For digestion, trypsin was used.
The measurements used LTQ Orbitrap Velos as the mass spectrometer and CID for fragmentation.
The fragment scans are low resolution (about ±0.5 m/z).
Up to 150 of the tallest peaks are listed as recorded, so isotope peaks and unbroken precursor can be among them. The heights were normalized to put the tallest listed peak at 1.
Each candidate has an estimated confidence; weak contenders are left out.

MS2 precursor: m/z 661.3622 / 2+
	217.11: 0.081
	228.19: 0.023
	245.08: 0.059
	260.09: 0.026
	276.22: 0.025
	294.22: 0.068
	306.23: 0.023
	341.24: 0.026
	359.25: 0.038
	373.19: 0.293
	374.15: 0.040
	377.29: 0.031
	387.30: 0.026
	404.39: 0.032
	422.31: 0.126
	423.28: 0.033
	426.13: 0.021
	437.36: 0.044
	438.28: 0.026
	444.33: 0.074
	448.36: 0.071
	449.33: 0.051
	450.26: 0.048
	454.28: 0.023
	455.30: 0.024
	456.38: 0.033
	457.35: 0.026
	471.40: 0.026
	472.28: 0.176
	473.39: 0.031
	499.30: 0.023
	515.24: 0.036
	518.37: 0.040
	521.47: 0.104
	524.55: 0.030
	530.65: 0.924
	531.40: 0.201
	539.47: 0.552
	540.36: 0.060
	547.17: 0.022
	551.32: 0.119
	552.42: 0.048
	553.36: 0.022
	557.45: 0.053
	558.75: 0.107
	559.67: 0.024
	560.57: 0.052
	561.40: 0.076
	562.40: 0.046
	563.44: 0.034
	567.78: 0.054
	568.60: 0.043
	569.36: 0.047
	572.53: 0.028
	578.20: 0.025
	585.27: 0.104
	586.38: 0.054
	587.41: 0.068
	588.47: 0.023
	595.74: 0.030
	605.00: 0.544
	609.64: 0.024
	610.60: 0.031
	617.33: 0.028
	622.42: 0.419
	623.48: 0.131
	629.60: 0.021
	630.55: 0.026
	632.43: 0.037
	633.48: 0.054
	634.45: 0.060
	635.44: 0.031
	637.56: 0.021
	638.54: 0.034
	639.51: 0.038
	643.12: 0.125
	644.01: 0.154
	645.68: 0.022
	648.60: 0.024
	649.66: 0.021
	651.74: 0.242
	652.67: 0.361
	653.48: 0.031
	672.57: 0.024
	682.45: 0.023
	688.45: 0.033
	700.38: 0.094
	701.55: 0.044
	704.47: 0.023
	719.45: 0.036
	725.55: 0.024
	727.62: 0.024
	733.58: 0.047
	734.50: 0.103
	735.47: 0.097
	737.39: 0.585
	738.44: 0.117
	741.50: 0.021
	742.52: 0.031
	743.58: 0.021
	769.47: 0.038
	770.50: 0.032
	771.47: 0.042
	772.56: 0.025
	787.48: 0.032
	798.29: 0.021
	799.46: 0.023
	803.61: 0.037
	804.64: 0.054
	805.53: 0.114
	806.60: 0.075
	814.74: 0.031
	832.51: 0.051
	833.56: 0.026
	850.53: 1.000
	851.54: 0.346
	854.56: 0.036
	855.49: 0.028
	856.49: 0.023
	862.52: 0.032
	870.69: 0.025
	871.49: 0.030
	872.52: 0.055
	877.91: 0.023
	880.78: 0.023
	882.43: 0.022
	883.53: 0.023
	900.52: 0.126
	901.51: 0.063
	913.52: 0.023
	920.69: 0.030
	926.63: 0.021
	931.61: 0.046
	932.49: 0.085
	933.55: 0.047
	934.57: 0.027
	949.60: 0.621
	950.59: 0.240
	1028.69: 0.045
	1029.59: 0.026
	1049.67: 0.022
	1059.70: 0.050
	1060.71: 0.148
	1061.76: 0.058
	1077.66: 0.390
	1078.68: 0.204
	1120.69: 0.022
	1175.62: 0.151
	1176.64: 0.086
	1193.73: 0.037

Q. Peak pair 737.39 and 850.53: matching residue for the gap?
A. The spacing of 113.14 matches leucine or isoleucine (L/I), whose residue mass is 113.08.

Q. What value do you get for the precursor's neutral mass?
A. By the relation M = (m/z − 1.00728) × 2, M is 1320.710 Da.

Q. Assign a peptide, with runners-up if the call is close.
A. {"LMQVLDAEKFK": "secure, 99%"}

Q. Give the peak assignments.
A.
- 294.22: y2
- 422.31: y3
- 551.32: y4
- 622.42: y5
- 737.39: y6
- 850.53: y7
- 949.60: y8
- 1077.66: y9
- 539.47: y9++
- 605.00: y10++
- 245.08: b2
- 373.19: b3
- 472.28: b4
- 585.27: b5
- 700.38: b6
- 771.47: b7
- 900.52: b8
- 1175.62: b10
- 276.22: y2-H2O
- 719.45: y6-H2O
- 832.51: y7-H2O
- 932.49: y8-NH3
- 454.28: b4-H2O
- 455.30: b4-NH3
- 882.43: b8-H2O
- 217.11: a2
- 444.33: a4
- 652.67: p-H2O++
- 374.15: b3 13C
- 423.28: y3 13C
- 473.39: b4 13C
- 552.42: y4 13C
- 586.38: b5 13C
- 623.48: y5 13C
- 701.55: b6 13C
- 738.44: y6 13C
- 772.56: b7 13C
- 851.54: y7 13C
- 901.51: b8 13C
- 933.55: y8-NH3 13C
- 950.59: y8 13C
- 1078.68: y9 13C
- 1176.64: b10 13C